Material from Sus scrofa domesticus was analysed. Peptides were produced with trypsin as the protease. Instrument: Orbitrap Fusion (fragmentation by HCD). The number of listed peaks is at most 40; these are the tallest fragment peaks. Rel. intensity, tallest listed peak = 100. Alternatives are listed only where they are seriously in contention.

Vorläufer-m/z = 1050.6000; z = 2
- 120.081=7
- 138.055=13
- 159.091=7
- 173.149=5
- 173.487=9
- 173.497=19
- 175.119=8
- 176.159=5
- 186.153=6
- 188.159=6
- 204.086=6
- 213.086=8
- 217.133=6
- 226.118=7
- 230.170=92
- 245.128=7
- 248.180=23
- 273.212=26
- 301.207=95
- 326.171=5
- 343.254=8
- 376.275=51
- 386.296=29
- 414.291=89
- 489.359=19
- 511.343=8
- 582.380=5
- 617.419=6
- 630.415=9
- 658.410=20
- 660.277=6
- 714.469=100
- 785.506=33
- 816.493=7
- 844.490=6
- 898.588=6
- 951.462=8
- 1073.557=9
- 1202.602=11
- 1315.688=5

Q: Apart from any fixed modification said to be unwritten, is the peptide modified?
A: Yes, namely a TMT 6/10/11-plex tag on the N-terminus and a TMT 6/10/11-plex tag on K14.

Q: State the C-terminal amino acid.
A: Lysine, written K.

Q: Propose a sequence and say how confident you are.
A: (+229.16)-ALPFWNDEIAPQIK(+229.16)
Confidence in the match: 0.99

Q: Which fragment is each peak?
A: y4 at 714.47, b1 at 301.21, whole tag at 230.17, b2 at 414.29, y1 at 376.28, y5 at 785.51, a2 at 386.30, a1 at 273.21, b4 at 658.41, y2 at 489.36, b8 at 1202.60, b7 at 1073.56, a4 at 630.42, b3 at 511.34, Imm-F at 120.08, Imm-W at 159.09, a5 at 816.49, PQ internal at 226.12, PF internal at 245.13, y6 at 898.59, b5 at 844.49, y3 at 617.42, PFWND internal at 660.28, PF-CO internal at 217.13, b9 at 1315.69

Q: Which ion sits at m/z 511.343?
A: m/z 511.343 is labelled b3, which refers to the first 3 residues (ALP), charge 1+.

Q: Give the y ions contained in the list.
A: y1, y2, y3, y4, y5 and y6.

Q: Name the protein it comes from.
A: Phosphoglycerate mutase (PGAM2, B5KJG2), residues 163 to 176 (not unique: other genes encoding it, 1).

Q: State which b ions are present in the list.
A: b1, b2, b3, b4, b5, b7, b8 and b9.